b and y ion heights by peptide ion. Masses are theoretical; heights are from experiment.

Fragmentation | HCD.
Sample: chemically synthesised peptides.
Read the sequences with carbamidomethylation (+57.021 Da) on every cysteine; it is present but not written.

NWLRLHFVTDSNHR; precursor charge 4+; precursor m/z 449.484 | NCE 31
'156.593': 150 "y2^2"
'175.119': 360 "y1"
'213.614': 60 "y3^2"
'257.130': 400 "y4^2"
'285.661': 10 "b4^2"
'301.130': 80 "b2"
'312.178': 360 "y2"
'314.644': 60 "y5^2"
'325.826': 10 "y8^3"
'365.167': 290 "y6^2"
'371.513': 40 "y9^3"
'410.732': 200 "b6^2"
'414.214': 20 "b3"
'414.702': 220 "y7^2"
'426.221': 310 "y3"
'461.241': 60 "y11^3"
'484.267': 130 "b7^2"
'488.236': 190 "y8^2"
'495.253': 30 "b12^3"
'498.936': 390 "y12^3"
'513.253': 480 "y4"
'533.801': 80 "b8^2"
'556.765': 30 "y9^2"
'560.962': 140 "y13^3"
'570.315': 80 "b4"
'584.325': 30 "b9^2"
'613.307': 30 "y10^2"
'628.280': 360 "y5"
'641.838': 100 "b10^2"
'683.399': 90 "b5"
'685.354': 10 "b11^2"
'691.358': 30 "y11^2"
'729.327': 999 "y6"
'747.900': 40 "y12^2"
'820.458': 120 "b6"
'828.396': 240 "y7"
'967.526': 20 "b7"
'975.464': 60 "y8"

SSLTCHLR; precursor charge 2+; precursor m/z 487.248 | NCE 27
'175.071': 210 "b2"
'175.119': 170 "y1"
'288.155': 60 "b3"
'288.203': 150 "y2"
'293.150': 40 "y4^2"
'343.674': 260 "y5^2"
'389.203': 80 "b4"
'400.216': 619 "y6^2"
'425.262': 190 "y3"
'443.732': 340 "y7^2"
'585.293': 480 "y4"
'686.340': 999 "y5"
'799.424': 350 "y6"
'886.456': 20 "y7"

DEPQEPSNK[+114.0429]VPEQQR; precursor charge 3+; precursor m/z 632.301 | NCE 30
'175.119': 10 "y1"
'245.077': 80 "b2"
'303.178': 10 "y2"
'329.169': 150 "y5^2"
'378.704': 10 "y6^2"
'431.236': 40 "y3"
'470.188': 10 "b4"
'560.279': 30 "y4"
'570.252': 10 "b9^2"
'599.231': 30 "b5"
'648.836': 130 "y10^2"
'657.331': 999 "y5"
'713.358': 20 "y11^2"
'756.400': 70 "y6"
'825.913': 300 "y13^2"
'1296.666': 50 "y10"

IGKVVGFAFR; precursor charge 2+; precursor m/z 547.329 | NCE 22
'171.113': 30 "b2"
'175.119': 50 "y1"
'299.208': 430 "b3"
'322.187': 40 "y2"
'393.224': 90 "y3"
'398.276': 699 "b4"
'462.277': 589 "y8^2"
'490.787': 599 "y9^2"
'497.345': 480 "b5"
'540.293': 140 "y4"
'554.366': 70 "b6"
'597.314': 789 "y5"
'696.383': 999 "y6"
'701.434': 50 "b7"
'772.472': 30 "b8"
'795.451': 649 "y7"
'919.540': 30 "b9"
'923.546': 20 "y8"
'980.568': 30 "y9"

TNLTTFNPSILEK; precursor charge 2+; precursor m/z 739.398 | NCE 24
'147.113': 70 "y1"
'216.098': 999 "b2"
'276.155': 80 "y2"
'329.182': 420 "b3"
'389.239': 200 "y3"
'430.230': 220 "b4"
'502.324': 30 "y4"
'524.787': 20 "y9^2"
'531.277': 50 "b5"
'575.311': 20 "y10^2"
'589.356': 20 "y5"
'631.853': 90 "y11^2"
'678.346': 50 "b6"
'686.408': 450 "y6"
'688.875': 10 "y12^2"
'792.389': 50 "b7"
'800.451': 330 "y7"
'947.520': 410 "y8"
'1048.567': 579 "y9"
'1089.557': 20 "b10"
'1149.615': 669 "y10"
'1262.699': 220 "y11"

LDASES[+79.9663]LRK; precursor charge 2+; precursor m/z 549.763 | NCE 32
'147.113': 40 "y1"
'229.118': 999 "b2"
'300.155': 210 "b3"
'303.214': 70 "y2"
'400.189': 20 "y6^2"
'416.298': 90 "y3"
'435.708': 100 "y7^2"
'493.221': 50 "y8^2"
'583.296': 60 "y4"
'712.339': 20 "y5"
'799.371': 130 "y6"
'870.408': 220 "y7"
'952.414': 10 "b8"
'985.435': 140 "y8"

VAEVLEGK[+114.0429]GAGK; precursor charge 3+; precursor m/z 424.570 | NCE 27
'147.113': 470 "y1"
'171.113': 669 "b2"
'204.134': 280 "y2"
'275.171': 80 "y3"
'300.155': 649 "b3"
'332.193': 340 "y4"
'380.701': 80 "y7^2"
'399.224': 180 "b4"
'437.243': 330 "y8^2"
'486.777': 230 "y9^2"
'512.308': 50 "b5"
'551.299': 200 "y10^2"
'574.331': 140 "y5"
'586.817': 330 "y11^2"
'631.352': 959 "y6"
'760.395': 999 "y7"
'873.479': 699 "y8"
'972.547': 190 "y9"

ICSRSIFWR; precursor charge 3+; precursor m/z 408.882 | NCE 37
'175.119': 579 "y1"
'274.122': 20 "b2"
'361.198': 190 "y2"
'432.746': 40 "y6^2"
'476.262': 330 "y7^2"
'508.267': 360 "y3"
'517.255': 20 "b4"
'556.277': 999 "y8^2"
'604.287': 190 "b5"
'621.351': 160 "y4"
'708.383': 450 "y5"